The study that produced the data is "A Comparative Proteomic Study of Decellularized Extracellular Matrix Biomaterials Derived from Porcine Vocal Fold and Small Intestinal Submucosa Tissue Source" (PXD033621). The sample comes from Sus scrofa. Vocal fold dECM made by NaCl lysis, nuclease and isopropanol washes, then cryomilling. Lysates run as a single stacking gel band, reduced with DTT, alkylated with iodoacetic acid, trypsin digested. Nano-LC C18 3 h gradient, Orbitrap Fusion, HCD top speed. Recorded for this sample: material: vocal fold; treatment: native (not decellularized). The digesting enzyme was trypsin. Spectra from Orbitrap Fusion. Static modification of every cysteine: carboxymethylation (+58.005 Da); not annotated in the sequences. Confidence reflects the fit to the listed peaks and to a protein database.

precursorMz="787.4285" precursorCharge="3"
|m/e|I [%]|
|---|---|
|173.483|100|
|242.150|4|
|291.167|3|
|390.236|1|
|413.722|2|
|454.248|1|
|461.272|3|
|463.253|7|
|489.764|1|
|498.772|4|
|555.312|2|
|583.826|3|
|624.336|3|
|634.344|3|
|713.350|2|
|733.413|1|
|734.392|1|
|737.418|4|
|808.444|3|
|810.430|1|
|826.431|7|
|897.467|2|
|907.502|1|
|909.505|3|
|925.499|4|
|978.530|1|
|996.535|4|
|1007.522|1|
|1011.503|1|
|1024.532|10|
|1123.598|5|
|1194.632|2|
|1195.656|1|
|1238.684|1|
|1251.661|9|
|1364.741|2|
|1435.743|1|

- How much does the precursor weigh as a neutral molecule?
  2359.264 Da = 3 × (m/z − 1.00728).

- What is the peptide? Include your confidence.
  LQTDSPALVALGAVDTALYAVGSK, very high, 99%

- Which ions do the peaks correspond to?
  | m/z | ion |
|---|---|
| 242.150 | b2 |
| 291.167 | y3 |
| 390.236 | y4 |
| 461.272 | y5 |
| 624.336 | y6 |
| 713.350 | b7 |
| 737.418 | y7 |
| 826.431 | b8 |
| 909.505 | y9 |
| 925.499 | b9 |
| 978.530 | b10-H2O |
| 996.535 | b10 |
| 1024.532 | y10 |
| 1123.598 | y11 |
| 1194.632 | y12 |
| 1251.661 | y13 |
| 1364.741 | y14 |

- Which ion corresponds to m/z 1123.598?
  It is y11 at m/z 1123.598: the last 11 residues (VDTALYAVGSK), charge 1+.

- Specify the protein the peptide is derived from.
  C4a anaphylatoxin (A0A8D1JAI8), residues 590 to 613 (not unique: other genes encoding it, 37).

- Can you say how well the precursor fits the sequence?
  theoretical_mz=787.4284; error=+0.1 ppm.